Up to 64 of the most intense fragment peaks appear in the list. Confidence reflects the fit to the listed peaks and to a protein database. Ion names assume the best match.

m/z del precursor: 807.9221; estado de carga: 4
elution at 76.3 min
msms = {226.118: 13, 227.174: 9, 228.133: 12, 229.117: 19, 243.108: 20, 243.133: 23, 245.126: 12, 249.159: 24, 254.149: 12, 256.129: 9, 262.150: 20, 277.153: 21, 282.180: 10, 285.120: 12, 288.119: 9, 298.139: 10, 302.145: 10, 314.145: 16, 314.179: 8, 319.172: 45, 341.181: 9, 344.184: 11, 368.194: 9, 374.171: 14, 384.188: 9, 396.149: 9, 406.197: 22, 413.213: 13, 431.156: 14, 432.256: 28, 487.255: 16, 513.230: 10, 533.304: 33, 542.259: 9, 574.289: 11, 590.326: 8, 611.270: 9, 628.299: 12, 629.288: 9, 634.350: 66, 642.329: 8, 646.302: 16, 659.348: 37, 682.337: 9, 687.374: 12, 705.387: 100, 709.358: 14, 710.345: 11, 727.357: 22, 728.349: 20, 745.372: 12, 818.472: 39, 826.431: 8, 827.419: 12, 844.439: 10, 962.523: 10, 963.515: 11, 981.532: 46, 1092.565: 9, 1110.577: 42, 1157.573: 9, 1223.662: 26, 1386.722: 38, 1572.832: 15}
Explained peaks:
ion	m/z
internal-VAG	228.133
internal-VE	229.117
internal-AGGG	243.108
internal-LE	243.133
y2-NH3	245.126
internal-YL-CO	249.159
y2	262.150
internal-YL	277.153
internal-ESA	288.119
y3-NH3	302.145
y3	319.172
b3	344.184
internal-YLE	406.197
y4	432.256
y5	533.304
y6	634.350
b6	646.302
y7-H2O	687.374
y7	705.387
b7-H2O	727.357
b7-NH3	728.349
b7	745.372
y8	818.472
b8-H2O	826.431
b8-NH3	827.419
b8	844.439
y9-H2O	963.515
y9	981.532
y10-H2O	1092.565
y10	1110.577
b13	1157.573
y11	1223.662
y12	1386.722
y14	1572.832
Peptide candidates:
1. TLESNTVVAGGGAVESALSVYLEYLATTLGSR	99%
Mods: none
Chemical formula: C141H230N36O50
Calculated monoisotopic mass: 3227.6562 Da
Bond coverage: 17 of 31

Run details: Peptides were generated by digestion with trypsin. Peptides were fragmented with HCD.